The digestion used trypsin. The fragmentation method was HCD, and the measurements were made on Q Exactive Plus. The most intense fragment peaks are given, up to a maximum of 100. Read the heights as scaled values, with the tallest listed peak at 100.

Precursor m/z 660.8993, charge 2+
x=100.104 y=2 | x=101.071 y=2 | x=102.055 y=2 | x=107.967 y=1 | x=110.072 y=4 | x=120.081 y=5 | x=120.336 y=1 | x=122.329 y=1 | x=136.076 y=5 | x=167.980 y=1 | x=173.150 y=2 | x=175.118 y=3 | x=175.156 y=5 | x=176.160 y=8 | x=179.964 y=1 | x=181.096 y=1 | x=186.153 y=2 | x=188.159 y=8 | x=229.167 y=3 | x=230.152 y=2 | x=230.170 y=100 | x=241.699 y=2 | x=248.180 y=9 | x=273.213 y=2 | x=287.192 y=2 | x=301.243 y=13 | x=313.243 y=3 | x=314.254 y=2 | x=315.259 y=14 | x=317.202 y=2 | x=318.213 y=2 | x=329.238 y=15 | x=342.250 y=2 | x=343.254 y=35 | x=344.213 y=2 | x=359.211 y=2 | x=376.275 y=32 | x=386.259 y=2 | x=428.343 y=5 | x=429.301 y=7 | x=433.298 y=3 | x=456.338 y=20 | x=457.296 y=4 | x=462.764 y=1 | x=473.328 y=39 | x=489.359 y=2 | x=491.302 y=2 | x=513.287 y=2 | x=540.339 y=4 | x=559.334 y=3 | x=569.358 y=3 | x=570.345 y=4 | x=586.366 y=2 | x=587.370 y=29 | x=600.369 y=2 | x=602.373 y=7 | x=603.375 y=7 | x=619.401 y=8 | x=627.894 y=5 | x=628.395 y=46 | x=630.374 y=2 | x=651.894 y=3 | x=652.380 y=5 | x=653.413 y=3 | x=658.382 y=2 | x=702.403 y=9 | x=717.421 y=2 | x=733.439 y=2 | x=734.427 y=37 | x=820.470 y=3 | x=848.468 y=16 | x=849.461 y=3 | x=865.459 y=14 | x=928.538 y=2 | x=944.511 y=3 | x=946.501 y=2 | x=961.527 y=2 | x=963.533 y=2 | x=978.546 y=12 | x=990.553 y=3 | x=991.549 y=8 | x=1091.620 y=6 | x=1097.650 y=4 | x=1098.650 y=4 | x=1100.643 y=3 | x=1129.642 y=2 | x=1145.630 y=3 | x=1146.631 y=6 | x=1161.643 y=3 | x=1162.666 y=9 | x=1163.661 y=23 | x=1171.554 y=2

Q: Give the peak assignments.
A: 136.076 = immonium Y | 230.170 = cleaved tag | 315.259 = a1 | 343.254 = b1 | 376.275 = y1 | 428.343 = a2 | 456.338 = b2 | 473.328 = y2 | 569.358 = y3-H2O | 570.345 = y3-NH3 | 587.370 = y3 | 619.401 = b3 | 651.894 = prec-H2O++ | 652.380 = prec-NH3++ | 702.403 = y4 | 734.427 = b4 | 820.470 = a5 | 848.468 = b5 | 865.459 = y5 | 978.546 = y6

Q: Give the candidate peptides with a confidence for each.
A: (tmt)-LLYDNPK(tmt) (99%)

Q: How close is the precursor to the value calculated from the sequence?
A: theoretical_mz=660.9000; error=-1.1 ppm.

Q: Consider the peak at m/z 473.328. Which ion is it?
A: Assignment for m/z 473.328: y2, i.e. the last 2 residues (PK), charge 1+.

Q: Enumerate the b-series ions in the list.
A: b1, b2, b3, b4 and b5.

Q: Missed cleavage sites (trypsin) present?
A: No, none.